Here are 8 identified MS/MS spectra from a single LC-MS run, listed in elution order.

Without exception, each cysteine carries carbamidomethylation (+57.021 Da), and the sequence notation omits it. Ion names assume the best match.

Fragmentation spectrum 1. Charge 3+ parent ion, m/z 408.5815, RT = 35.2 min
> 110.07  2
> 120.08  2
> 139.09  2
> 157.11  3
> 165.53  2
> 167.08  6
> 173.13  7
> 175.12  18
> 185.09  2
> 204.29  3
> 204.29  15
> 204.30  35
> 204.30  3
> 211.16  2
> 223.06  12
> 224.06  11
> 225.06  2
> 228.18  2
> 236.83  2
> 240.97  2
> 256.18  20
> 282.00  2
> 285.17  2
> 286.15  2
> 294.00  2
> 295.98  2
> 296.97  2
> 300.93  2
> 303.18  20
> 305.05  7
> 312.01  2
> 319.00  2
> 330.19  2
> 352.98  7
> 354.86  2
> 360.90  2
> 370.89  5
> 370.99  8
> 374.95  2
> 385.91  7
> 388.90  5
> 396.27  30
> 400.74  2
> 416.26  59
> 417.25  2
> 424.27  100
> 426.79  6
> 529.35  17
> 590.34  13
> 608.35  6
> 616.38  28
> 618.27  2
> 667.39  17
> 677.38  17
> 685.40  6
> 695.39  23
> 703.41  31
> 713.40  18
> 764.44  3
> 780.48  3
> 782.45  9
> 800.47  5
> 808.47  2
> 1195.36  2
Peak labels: y1 +R (175.12), y2 +Q (303.18), y3 +L (416.26), y4 +I (529.35), y5 +S (616.38), y6 +S (703.41), y7 +P (800.47), y7^2 (400.74), b2 +RV (256.18), b4 +PA (424.27), b6 +PS (608.35), b7 +S (695.39), b8 +I (808.47), y1-18 (157.11), y2-18 (285.17), y2-17 (286.15), y6-18 (685.40), y7-18 (782.45), b2-17^2 (120.08), b6-18 (590.34), b7-18 (677.38), a2 (228.18), a4 (396.27), a7 (667.39), a8 (780.48), internal-PS-18 (167.08), internal-PS (185.09)
Proposed peptide: RVPAPSSILQR [firm, 99%]
Modified residues: none; Residues the ladder does not order: R1-V2, P3-A4

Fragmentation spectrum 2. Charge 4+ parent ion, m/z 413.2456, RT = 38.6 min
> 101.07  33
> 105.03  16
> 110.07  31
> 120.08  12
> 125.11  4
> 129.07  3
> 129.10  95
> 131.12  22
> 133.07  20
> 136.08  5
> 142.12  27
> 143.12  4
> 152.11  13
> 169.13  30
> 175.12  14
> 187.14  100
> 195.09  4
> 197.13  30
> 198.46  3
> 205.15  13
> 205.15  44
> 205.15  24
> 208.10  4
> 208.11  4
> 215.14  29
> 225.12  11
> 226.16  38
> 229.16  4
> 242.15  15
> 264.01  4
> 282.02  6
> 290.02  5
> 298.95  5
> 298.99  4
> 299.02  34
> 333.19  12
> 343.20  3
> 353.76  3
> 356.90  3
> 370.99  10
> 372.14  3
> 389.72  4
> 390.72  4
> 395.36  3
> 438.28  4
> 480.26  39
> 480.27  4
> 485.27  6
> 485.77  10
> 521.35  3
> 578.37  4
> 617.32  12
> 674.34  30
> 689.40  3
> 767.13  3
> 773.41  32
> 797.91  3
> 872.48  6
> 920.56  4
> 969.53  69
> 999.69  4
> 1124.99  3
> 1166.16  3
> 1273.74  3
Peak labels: y1 +R (175.12), y3 +SA (333.19), y4 +F (480.26), y5 +H (617.32), y6 +G (674.34), y7 +V (773.41), y8 +V (872.48), y9 +P (969.53), y9^2 (485.27), b2 +LT (215.14), b2-18 (197.13), a2 (187.14), internal-GH (195.09), internal-PK (226.16), internal-LQ (242.15), internal-TLQ (343.20), internal-PKPVV (521.35), internal-PKPVVG (578.37), imm Q (101.07), imm H (110.07), imm F (120.08)
Proposed peptide: LTLQPKPVVGHFSAR [firm, 99%]
Modified residues: none; Residues the ladder does not order: L1-T2, L3-K6, S13-A14

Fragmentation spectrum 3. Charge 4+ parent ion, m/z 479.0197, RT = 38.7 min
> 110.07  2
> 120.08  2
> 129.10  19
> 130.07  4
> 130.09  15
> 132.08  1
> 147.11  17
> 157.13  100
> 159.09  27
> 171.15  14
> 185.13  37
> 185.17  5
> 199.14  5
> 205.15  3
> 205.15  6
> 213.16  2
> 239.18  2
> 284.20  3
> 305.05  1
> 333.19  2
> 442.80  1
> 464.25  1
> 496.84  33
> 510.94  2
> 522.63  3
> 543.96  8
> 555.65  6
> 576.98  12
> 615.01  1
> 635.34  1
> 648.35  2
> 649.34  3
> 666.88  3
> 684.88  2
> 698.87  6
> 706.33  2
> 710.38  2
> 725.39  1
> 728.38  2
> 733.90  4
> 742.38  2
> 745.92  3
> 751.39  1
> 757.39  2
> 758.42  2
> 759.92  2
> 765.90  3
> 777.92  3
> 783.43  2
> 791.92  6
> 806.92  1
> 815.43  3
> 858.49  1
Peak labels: y1 +K (147.11), y2 +W (333.19), y6 (758.42), y12^2 (765.90), y12^3 (510.94), y13^2 +V (815.43), y13^3 (543.96), y14^3 +V (576.98), b2 +AL (185.13), b3 +V (284.20), y1-18 (129.10), y1-17 (130.09), y12-64^2 (733.90), y12-17^2 (757.39), y13-64^2 (783.43), y13-17^2 (806.92), a2 (157.13), internal-VV-28 (171.15), internal-LV-28 (185.17), internal-VV (199.14), internal-LV (213.16), imm W (159.09)
Proposed peptide: ALVVEM(ox)SRPRPLNTWK [good, 90%]
Modified residues: oxidation on M6; Residues the ladder does not order: A1-L2, E5-R10, P11-T14

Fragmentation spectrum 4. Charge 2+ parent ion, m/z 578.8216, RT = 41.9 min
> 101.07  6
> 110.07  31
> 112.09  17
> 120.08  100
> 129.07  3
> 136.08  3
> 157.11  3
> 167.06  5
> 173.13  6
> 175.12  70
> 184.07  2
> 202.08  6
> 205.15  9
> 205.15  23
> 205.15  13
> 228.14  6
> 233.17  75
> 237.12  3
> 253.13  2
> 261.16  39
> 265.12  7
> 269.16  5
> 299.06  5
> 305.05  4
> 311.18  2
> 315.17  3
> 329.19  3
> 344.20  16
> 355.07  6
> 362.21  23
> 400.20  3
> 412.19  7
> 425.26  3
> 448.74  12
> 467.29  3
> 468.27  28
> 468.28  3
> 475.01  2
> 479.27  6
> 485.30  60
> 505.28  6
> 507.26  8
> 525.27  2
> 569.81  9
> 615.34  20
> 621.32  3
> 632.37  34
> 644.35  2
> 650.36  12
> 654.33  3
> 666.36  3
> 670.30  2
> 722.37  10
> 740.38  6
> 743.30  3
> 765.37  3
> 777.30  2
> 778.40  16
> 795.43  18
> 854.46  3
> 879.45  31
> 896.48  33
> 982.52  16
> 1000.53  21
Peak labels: y1 +R (175.12), y4 +PGR (485.30), y5 +F (632.37), y6 +Y (795.43), y7 +T (896.48), y7^2 (448.74), y8^2 +L (505.28), b2 +FL (261.16), b3 +T (362.21), b4 +Y (525.27), b8 (982.52), y1-18 (157.11), y4-18 (467.29), y4-17 (468.27), y5-17 (615.34), y6-17 (778.40), y7-17 (879.45), b3-18 (344.20), b4-18 (507.26), b5-18 (654.33), a2 (233.17), precursor-18^2 (569.81), internal-TY-28 (237.12), internal-TY (265.12), internal-PGR (311.18), internal-TYF (412.19), imm R-17 (112.09), imm F (120.08), imm Y (136.08)
Proposed peptide: FLTYFPGRR [firm, 99%]
Modified residues: none; Residues the ladder does not order: P6-R8

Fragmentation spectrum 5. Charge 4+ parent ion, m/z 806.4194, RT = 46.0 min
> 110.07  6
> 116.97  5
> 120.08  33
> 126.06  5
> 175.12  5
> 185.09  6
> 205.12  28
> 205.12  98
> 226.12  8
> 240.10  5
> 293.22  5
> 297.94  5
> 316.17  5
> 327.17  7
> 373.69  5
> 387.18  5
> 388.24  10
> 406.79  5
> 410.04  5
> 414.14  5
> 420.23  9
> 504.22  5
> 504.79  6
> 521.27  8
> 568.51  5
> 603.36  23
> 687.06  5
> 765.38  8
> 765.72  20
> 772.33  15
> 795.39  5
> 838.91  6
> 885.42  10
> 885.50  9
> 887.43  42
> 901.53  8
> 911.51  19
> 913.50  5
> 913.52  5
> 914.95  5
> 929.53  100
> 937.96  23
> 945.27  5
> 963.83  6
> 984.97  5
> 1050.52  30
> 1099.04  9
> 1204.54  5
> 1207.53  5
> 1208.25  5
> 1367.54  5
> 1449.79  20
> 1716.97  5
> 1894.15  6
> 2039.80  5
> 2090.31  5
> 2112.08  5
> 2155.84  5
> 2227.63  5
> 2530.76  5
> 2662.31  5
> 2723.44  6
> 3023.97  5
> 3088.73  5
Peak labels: y1 +R (175.12), y3 +GR (388.24), y15^2 (795.39), y16^2 +S (838.91), y17^2 +P (887.43), y18^2 +T (937.96), y20^2 +PQ (1050.52), y21^2 +P (1099.04), y22^3 +P (765.38), y27^3 (963.83), b5 (603.36), b8 +PQT (929.53), b13 (1449.79), b3-18 (316.17), b8-18 (911.51), b9-18^2 (504.79), a8 (901.53), internal-PS (185.09), internal-PQ (226.12), internal-PQT (327.17), internal-PPPQ (420.23), internal-PQTPP (521.27), imm F (120.08), y22^3 M+1 (765.72)
Proposed peptide: FSVIRPQTPPPQTPSSCLTPVSPGTSDGRR [good, 90%]
Modified residues: only the fixed ones; Residues the ladder does not order: F1-V3, I4-R5, P6-T8, P11-Q12, S16-D27, G28-R29

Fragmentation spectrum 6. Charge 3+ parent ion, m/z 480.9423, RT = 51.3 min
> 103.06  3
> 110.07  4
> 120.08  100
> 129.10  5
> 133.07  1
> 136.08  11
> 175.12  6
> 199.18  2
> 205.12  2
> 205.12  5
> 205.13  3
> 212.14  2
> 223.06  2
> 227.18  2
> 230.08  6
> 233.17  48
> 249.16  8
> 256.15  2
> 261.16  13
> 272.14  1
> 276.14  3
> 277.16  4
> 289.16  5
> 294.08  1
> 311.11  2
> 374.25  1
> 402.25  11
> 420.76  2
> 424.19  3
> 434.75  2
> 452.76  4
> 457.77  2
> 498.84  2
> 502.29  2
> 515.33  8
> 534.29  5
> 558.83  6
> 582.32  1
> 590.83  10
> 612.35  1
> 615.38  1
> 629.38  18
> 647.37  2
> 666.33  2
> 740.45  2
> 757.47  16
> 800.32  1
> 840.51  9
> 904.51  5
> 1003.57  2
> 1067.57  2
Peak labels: y1 +R (175.12), y2 +N (289.16), y3 +L (402.25), y4 +L (515.33), y5 +N (629.38), y6 +K (757.47), y7 +M(ox) (904.51), y7^2 (452.76), y8 +Y (1067.57), y8^2 (534.29), y9^2 +L (590.83), y10^2 +L (647.37), b2 +FL (261.16), b3 +L (374.25), y2-17 (272.14), y5-17 (612.35), y6-17 (740.45), y7-64 (840.51), y7-64^2 (420.76), y8-64 (1003.57), y8-64^2 (502.29), y9-64^2 (558.83), y9-17^2 (582.32), y10-64^2 (615.38), b5-18 (666.33), a2 (233.17), internal-LL-28 (199.18), internal-LL (227.18), internal-LY-28 (249.16), internal-M(ox)K (276.14), internal-LY (277.16), internal-YM(ox) (311.11), internal-LYM(ox) (424.19), imm F (120.08), imm Y (136.08)
Proposed peptide: FLLYM(ox)KNLLNR [firm, 99%]
Modified residues: oxidation on M5; Residues the ladder does not order: none

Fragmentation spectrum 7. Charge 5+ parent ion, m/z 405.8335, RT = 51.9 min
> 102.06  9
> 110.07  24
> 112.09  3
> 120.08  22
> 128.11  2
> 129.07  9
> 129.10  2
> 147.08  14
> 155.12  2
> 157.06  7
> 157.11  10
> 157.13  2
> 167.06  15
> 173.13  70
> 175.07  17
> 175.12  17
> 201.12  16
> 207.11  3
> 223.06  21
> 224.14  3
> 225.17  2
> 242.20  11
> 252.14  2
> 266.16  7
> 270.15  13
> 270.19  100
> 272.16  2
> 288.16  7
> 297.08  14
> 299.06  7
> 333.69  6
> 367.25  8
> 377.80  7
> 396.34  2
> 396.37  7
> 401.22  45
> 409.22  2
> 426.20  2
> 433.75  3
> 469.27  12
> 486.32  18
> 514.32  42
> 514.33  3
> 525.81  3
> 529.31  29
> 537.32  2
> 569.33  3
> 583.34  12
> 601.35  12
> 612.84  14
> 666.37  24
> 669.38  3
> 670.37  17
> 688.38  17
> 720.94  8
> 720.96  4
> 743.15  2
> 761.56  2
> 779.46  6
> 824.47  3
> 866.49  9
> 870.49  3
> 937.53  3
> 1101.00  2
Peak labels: y1 +R (175.12), y3 +PE (401.22), y4 +K (529.31), y5 +H (666.37), y5^2 (333.69), y6 +L (779.46), y7 +S (866.49), y7^2 (433.75), y8 +A (937.53), y8^2 (469.27), y9^2 +L (525.81), y10^2 +S (569.33), y11^2 +S (612.84), y12^2 +L (669.38), b2 +RL (270.19), b3 +P (367.25), b4 +F (514.32), b5 +S (601.35), b6 +S (688.38), y1-18 (157.11), b5-18 (583.34), b6-18 (670.37), b8-18 (870.49), a2 (242.20), a4 (486.32), internal-SS-28 (147.08), internal-SS-18 (157.06), internal-SL-28 (173.13), internal-SS (175.07), internal-SL (201.12), internal-HK (266.16), internal-SSL-18 (270.15), internal-SLA (272.16), internal-SSL (288.16), internal-ASLH (409.22), imm E (102.06), imm H (110.07), imm R-17 (112.09), imm F (120.08)
Proposed peptide: RLPFSSLSSLASLHKPER [firm, 99%]
Modified residues: none; Residues the ladder does not order: R1-L2, P16-E17

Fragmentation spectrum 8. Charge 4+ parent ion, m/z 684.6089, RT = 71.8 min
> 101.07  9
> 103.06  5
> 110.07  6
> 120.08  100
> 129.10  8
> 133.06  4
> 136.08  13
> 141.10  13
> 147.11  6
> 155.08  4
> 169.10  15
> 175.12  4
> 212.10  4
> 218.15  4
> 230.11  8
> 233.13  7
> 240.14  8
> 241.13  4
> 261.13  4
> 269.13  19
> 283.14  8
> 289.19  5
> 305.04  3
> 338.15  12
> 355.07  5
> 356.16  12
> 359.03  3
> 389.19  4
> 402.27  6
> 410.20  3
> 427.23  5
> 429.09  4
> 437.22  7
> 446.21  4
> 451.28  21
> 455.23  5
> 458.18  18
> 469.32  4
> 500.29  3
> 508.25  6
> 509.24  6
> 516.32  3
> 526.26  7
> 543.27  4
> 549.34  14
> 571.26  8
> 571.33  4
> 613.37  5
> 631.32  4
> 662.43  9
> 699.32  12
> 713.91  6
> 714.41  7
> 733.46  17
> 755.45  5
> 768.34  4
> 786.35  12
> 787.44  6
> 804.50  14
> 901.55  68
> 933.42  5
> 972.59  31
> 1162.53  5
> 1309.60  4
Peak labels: y1 +K (147.11), y2 +A (218.15), y3 +A (289.19), y4 +L (402.27), y5 +F (549.34), y6 +L (662.43), y7 +A (733.46), y8 +A (804.50), y9 +P (901.55), y9^2 (451.28), y10 +A (972.59), y15^2 (713.91), y16^2 +F (787.44), b3 +FYM(ox) (458.18), b4 +I (571.26), b5 +Q (699.32), b6 +S (786.35), b7 +F (933.42), b9 +TQ (1162.53), b10 +F (1309.60), y1-18 (129.10), b6-18 (768.34), a2 (283.14), a4 (543.27), internal-AP-28 (141.10), internal-PG (155.08), internal-AP (169.10), internal-TQ-18 (212.10), internal-TQ (230.11), internal-M(ox)I-28 (233.13), internal-APA (240.14), internal-M(ox)I (261.13), internal-PGN (269.13), internal-PGNS (356.16), internal-M(ox)IQ (389.19), internal-PGNSV (455.23), internal-PAALF (500.29), internal-PGNSVA (526.26), internal-PAALFL (613.37), imm Q (101.07), imm F (120.08), imm Y (136.08), y15^2 M+1 (714.41)
Proposed peptide: FYM(ox)IQSFTQFPGNSVAPAALFLAAK [firm, 99%]
Modified residues: oxidation on M3; Residues the ladder does not order: F1-M3, T8-Q9, P11-V15

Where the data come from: Taxon: Homo sapiens. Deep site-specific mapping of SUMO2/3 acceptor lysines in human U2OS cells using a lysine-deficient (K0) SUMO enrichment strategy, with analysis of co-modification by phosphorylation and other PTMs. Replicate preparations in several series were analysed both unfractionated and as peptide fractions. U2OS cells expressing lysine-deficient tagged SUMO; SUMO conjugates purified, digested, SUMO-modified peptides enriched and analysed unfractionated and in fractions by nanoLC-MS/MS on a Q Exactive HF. Recorded for this sample: strain: U2OS; material: cells; method: Q Exactive HF; fraction: F6. The digestion used trypsin. Precursors were fragmented using HCD.